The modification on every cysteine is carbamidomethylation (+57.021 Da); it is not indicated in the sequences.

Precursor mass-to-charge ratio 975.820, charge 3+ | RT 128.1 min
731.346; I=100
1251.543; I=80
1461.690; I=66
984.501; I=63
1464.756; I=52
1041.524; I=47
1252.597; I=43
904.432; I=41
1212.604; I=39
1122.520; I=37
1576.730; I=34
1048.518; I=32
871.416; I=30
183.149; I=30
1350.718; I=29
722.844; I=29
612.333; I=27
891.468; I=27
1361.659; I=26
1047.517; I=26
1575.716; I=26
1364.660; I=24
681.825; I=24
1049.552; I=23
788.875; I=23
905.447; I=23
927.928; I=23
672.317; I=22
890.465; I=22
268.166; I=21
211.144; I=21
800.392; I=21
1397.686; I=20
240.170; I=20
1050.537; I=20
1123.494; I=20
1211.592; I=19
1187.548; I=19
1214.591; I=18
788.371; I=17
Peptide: AKDVEEQALGPIVNPIEM[Oxidation]ANTEENAVK
Probability: 90%
Modified residues: oxidation on M18
Molecular formula: C124H205N33O46S
Matched intensity: 66%
Cleavages seen: 11 of 26
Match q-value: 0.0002
Organism: Aquifex aeolicus
Precursor neutral mass: 2924.438 Da
Order not fixed by the main ion series: A1-E6, P11-V13, M18-A19, N20-K27
Marked peaks: 904.43 is y8, 1122.52 is y10, 1251.54 is y11, 1364.66 is y12, 1461.69 is y13, 731.35 is y13²⁺, 1575.72 is y14, 788.37 is y14²⁺, 672.32 is b6, 800.39 is b7, 871.42 is b8, 984.50 is b9, 1041.52 is b10, 1350.72 is b13, 1464.76 is b14, 1187.55 is y11-CH4SO, 1397.69 is y13-CH4SO, 722.84 is y13-NH3²⁺, 183.15 is internal-PI-CO, 211.14 is internal-PI, 268.17 is internal-LGP, 788.88 is y14²⁺ iso1, 1576.73 is y14 iso1

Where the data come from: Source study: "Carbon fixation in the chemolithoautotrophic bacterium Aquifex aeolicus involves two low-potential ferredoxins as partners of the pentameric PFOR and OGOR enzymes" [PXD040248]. Taxon: Aquifex aeolicus. Sample details: strain: VF5; material: cells; medium: SME mineral medium with H2/CO2 and thiosulfate; time: late exponential phase; extract: soluble fraction. Proteins were cut into peptides with trypsin. Instrument used: Q Exactive. Fragmentation used: HCD.